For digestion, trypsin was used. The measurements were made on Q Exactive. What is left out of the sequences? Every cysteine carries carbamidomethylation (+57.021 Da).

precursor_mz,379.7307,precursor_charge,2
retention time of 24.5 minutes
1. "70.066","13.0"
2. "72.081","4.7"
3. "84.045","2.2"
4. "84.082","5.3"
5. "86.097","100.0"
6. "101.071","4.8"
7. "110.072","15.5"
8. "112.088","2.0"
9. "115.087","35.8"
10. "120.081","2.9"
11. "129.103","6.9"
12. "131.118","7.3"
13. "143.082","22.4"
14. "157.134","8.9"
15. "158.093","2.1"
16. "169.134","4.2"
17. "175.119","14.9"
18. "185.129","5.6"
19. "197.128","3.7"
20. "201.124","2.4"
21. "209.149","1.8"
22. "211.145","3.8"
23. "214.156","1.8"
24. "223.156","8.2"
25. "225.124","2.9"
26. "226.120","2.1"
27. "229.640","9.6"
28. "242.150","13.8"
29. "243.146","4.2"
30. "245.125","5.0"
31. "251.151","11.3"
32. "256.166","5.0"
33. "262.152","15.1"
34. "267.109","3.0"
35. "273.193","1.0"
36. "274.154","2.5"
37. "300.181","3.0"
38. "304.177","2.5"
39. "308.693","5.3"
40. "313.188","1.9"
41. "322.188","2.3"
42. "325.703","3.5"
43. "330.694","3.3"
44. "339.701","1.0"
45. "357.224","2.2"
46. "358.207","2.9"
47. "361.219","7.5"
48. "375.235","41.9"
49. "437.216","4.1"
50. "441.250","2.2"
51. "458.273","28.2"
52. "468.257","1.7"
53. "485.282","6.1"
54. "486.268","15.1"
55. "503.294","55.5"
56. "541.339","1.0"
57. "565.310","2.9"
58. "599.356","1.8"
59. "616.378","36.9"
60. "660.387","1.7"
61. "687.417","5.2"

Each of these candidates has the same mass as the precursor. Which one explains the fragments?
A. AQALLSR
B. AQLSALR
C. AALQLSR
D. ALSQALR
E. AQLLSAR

C, which is AALQLSR. Series b and y, matched ions: 4 for A, 3 for B, 9 for C, 3 for D and 3 for E.

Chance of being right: 98%
Peak assignments: imm Q-NH3 (84.045) | imm L/I (86.097) | imm Q (101.071) | imm R-NH3 (112.088) | a2+ (115.087) | b2+ (143.082) | AL-CO internal (157.134) | y1-NH3+ (158.093) | y1+ (175.119) | AL internal (185.129) | LS internal (201.124) | LQ-CO internal (214.156) | LQ internal (242.150) | y4-H2O++ (243.146) | y2-NH3+ (245.125) | b3+ (256.166) | y2+ (262.152) | y5-NH3++ (300.181) | y5++ (308.693) | ALQ internal (313.188) | y3-H2O+ (357.224) | y3-NH3+ (358.207) | y3+ (375.235) | y4-H2O+ (485.282) | y4-NH3+ (486.268) | y4+ (503.294) | y5-NH3+ (599.356) | y5+ (616.378) | y6+ (687.417)